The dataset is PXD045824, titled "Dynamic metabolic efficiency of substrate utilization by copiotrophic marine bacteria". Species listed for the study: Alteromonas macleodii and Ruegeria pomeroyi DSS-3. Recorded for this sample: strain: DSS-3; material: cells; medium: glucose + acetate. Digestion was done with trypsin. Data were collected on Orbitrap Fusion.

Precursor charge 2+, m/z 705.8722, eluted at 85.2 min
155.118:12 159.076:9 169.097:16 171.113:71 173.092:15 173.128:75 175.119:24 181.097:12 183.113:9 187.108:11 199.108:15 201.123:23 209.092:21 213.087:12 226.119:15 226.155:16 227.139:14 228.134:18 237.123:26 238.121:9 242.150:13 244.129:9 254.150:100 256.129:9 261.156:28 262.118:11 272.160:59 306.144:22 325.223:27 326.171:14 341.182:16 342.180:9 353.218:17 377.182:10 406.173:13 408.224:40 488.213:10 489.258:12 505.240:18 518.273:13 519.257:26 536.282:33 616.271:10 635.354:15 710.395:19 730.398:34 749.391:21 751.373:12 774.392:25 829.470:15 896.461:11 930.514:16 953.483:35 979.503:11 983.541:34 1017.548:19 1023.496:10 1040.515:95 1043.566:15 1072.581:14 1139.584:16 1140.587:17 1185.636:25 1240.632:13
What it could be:
1. VATVSGFNVQFNK - 99%
Mods: none
Elemental formula: C64H99N17O19
Calculated monoisotopic mass: 1409.7303 Da
Precursor error: -0.3 ppm
Explained intensity: 58%
Backbone bonds with an ion: 10 of 12
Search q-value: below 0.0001
Interpreted peaks:
261.156 y2
408.224 y3
536.282 y4
635.354 y5
749.391 y6
896.461 y7
953.483 y8
1040.515 y9
1139.584 y10
1240.632 y11
171.113 b2
272.160 b3
244.129 y2-NH3
518.273 y4-H2O
519.257 y4-NH3
1023.496 y9-NH3
254.150 b3-H2O
353.218 b4-H2O
169.097 internal-VS-H2O
173.092 internal-AT
173.128 internal-TV-CO
183.113 internal-TV-H2O
187.108 internal-VS
201.123 internal-TV
228.134 internal-VQ
262.118 internal-FN
406.173 internal-SGFN
1140.587 y10 iso1
Probable co-eluting peptide: EPPASTVGALGWAR, charge 2, m/z 706.37; its peaks: y1 175.119, y4 489.258, y7 730.398, y8 829.470, y9 930.514, y10 1017.548, y12 1185.636